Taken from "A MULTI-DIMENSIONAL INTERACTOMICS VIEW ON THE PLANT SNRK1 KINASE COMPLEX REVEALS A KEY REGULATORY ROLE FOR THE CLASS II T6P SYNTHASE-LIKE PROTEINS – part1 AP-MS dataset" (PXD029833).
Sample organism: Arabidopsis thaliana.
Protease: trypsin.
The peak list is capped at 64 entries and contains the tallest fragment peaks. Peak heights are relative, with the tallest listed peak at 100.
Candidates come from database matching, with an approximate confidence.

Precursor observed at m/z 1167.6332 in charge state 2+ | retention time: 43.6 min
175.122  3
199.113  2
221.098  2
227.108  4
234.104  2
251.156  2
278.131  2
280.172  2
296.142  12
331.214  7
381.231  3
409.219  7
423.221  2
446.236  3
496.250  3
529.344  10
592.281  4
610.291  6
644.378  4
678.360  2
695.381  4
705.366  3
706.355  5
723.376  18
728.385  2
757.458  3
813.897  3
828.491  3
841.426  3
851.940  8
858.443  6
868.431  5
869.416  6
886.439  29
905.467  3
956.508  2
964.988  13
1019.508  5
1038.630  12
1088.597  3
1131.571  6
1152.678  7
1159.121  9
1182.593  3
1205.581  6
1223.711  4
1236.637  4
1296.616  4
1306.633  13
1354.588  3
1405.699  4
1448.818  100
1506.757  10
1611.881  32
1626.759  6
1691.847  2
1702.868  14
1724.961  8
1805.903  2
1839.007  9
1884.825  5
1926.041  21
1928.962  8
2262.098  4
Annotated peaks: 175.122 (y1 +R), 529.344 (y4 +LLQ), 644.378 (y5 +D), 757.458 (y6 +I), 828.491 (y7 +A), 1038.630 (y9 +PL), 1152.678 (y10 +N), 1223.711 (y11 +A), 1448.818 (y13 +PQ), 1611.881 (y14 +Y), 1724.961 (y15 +L), 1839.007 (y16 +N), 1926.041 (y17 +S), 1088.597 (y19^2+ +HL), 409.219 (b4), 496.250 (b5 +S), 610.291 (b6 +N), 723.376 (b7 +L), 886.439 (b8 +Y), 1182.593 (b11 +PQA), 1296.616 (b12 +N), 1506.757 (b14 +PL), 1805.903 (b17 +AID), 592.281 (b6-H2O), 705.366 (b7-H2O), 706.355 (b7-NH3), 868.431 (b8-H2O), 869.416 (b8-NH3), 695.381 (a7), 858.443 (a8), 1159.121 (precursor-NH3^2+)
Top hit: GTHLSNLYPQANPLAIDLLQR
Chance of being right: 99%
PTMs: none
Chemical formula: C104H168N30O31
Monoisotopic mass: 2333.2492 Da
Share of listed intensity explained: 69%
Bond coverage: 14 of 20
Measured neutral mass: 2333.252 Da
Residues whose order the peaks leave open: G1-T2, H3-L4, P9-Q10, P13-L14, L18-Q20